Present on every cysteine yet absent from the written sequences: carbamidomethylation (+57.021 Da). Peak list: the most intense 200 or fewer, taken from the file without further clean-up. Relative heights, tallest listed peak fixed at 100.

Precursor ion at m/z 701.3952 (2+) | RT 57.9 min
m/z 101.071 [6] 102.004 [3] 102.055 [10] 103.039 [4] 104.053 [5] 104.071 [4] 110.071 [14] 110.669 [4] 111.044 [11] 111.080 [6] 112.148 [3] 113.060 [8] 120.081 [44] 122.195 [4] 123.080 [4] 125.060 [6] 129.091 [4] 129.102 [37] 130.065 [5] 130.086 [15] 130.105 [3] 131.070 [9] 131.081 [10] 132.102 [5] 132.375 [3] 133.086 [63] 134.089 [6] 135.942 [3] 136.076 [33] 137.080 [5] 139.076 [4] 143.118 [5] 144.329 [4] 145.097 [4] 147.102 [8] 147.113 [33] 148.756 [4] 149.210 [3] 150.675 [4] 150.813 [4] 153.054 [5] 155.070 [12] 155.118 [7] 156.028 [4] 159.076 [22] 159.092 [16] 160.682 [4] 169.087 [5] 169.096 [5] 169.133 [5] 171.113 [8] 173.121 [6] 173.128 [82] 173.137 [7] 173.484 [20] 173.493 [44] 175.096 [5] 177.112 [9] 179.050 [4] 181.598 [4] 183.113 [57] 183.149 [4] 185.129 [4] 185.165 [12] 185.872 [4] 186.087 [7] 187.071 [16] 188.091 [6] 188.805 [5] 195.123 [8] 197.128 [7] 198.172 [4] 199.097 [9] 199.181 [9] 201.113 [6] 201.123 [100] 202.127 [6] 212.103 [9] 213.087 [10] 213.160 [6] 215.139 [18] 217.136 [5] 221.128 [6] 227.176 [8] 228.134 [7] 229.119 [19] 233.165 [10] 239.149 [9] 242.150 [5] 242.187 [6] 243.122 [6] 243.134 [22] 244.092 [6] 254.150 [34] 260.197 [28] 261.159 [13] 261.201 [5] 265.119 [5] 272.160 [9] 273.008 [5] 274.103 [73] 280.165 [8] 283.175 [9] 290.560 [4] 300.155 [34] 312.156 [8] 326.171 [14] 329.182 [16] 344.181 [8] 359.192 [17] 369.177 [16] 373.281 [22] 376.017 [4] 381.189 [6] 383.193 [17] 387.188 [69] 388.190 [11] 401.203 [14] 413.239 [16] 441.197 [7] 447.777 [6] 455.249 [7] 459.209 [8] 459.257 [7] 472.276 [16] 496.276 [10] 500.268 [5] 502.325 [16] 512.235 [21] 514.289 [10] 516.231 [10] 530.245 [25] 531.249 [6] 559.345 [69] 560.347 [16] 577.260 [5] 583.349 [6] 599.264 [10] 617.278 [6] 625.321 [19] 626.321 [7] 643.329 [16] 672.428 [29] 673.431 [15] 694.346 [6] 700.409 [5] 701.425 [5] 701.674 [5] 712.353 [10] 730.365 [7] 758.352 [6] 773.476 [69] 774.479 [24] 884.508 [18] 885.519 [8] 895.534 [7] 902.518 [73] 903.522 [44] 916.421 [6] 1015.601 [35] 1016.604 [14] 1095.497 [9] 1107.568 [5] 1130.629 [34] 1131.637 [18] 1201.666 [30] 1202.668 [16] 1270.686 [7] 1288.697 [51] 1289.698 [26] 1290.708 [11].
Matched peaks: 147.113 (y1 +K), 260.197 (y2 +L), 373.281 (y3 +I), 502.325 (y4 +E), 559.345 (y5 +G), 672.428 (y6 +I), 773.476 (y7 +T), 902.518 (y8 +E), 1015.601 (y9 +I), 1130.629 (y10 +D), 1201.666 (y11 +A), 1288.697 (y12 +S), 201.123 (b2 +IS), 272.160 (b3 +A), 387.188 (b4 +D), 500.268 (b5 +I), 730.365 (b7 +ET), 129.102 (y1-H2O), 130.086 (y1-NH3), 242.187 (y2-H2O), 884.508 (y8-H2O), 1270.686 (y12-H2O), 183.113 (b2-H2O), 254.150 (b3-H2O), 369.177 (b4-H2O), 712.353 (b7-H2O), 173.128 (a2), 359.192 (a4), 472.276 (a5), 131.081 (int(SA-CO)), 143.118 (int(IG-CO)), 159.076 (int(SA)), 171.113 (int(IG)), 187.071 (int(AD)), 197.128 (int(TI-H2O)), 199.181 (int(IL-CO)), 215.139 (int(TI)), 227.176 (int(IL)), 229.119 (int(DI)), 243.134 (int(IE)), 274.103 (int(SAD)), 300.155 (int(ADI)), 326.171 (int(IET-H2O)), 344.181 (int(IET)), 401.203 (int(ETIG)), 413.239 (int(IGEI)), 459.209 (int(DIET)), 102.055 (imm E), 130.105 (y1-H2O 13C), 202.127 (b2 13C), 261.201 (y2 13C), 388.190 (b4 13C), 560.347 (y5 13C), 673.431 (y6 13C), 774.479 (y7 13C), 885.519 (y8-H2O 13C), 903.522 (y8 13C), 1016.604 (y9 13C), 1131.637 (y10 13C), 1202.668 (y11 13C), 1289.698 (y12 13C), 1290.708 (y12 13C2)
Leading candidate: ISADIETIGEILK
Confidence: near certain
Modifications: none | Monoisotopic mass: 1400.7763 Da | Explained intensity: 62% | Bonds covered: 12 of 12 | Protein: Heterogeneous nuclear ribonucleoprotein K (HNRNPK, P61978) | Neutral mass: 1400.776 Da | Peptide ends: one end was not made by the enzyme | Stretches of unproven order: none

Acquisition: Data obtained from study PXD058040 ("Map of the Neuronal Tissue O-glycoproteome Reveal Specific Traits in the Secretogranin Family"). The sample analysed here came from Homo sapiens. Conditions of this sample: strain: SH-SY5Y; material: conditioned culture medium (secretome); genotype: wild type; medium: serum-free RPMI. Protease used: trypsin. Instrument = Orbitrap Fusion; fragmentation = HCD.